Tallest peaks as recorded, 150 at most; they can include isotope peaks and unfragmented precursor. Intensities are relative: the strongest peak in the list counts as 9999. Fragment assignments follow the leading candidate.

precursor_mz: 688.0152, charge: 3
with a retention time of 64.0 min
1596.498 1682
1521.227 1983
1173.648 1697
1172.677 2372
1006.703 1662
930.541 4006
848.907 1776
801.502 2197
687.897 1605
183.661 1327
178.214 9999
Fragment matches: y6+ 801.502 | y7+ 930.541 | y9+ 1172.677
Best hit: ETDGTEGTVEIETVK(+114.04)LAR
Confidence: 60%
Lower-ranked matches: another sequence or form (40%)
Precursor neutral mass: 2061.024 Da

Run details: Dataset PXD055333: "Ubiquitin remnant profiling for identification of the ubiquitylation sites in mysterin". The sample was prepared from Homo sapiens. Recorded for this sample: strain: HEK293T; material: cells; extract: K-ε-GG ubiquitin remnant peptide enrichment. The peptides result from digestion with trypsin. The instrument in this experiment was Orbitrap Fusion Lumos; ions were fragmented by HCD.